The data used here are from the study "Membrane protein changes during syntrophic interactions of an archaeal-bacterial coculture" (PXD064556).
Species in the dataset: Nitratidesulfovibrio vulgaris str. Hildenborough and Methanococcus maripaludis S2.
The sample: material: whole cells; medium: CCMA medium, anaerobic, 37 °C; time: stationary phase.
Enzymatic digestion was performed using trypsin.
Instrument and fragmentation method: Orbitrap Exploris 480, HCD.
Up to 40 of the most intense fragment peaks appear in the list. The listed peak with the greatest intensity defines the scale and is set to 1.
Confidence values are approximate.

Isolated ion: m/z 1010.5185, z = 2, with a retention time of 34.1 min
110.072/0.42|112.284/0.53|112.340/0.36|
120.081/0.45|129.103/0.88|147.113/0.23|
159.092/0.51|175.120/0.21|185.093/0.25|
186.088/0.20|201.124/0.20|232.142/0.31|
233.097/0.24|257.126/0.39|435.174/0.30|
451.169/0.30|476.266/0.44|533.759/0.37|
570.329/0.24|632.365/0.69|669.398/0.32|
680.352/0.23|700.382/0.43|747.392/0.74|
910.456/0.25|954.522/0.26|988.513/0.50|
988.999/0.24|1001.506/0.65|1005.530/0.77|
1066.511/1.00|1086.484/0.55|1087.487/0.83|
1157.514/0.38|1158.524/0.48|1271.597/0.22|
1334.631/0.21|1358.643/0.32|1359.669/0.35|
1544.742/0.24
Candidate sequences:
1. TVLQQVGLDGFDDRPFGR (confidence 0.99)
Modified residues: none
Molecular formula: C89H138N26O28
Matched intensity: 38%
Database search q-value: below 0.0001
Species: Nitratidesulfovibrio vulgaris
Precursor neutral mass: 2019.022 Da
Order taken from the database: T1-V2, L3-Q5, G7-D9, G10-D12, P15-F16
Fragment matches: 175.120 (y1); 232.142 (y2); 476.266 (y4); 632.365 (y5); 747.392 (y6); 1066.511 (y9); 533.759 (y9 2+); 910.456 (y16 2+); 201.124 (b2); 570.329 (b5); 669.398 (b6); 954.522 (b9); 1334.631 (y12-NH3); 1001.506 (p-H2O 2+); 120.081 (F immonium)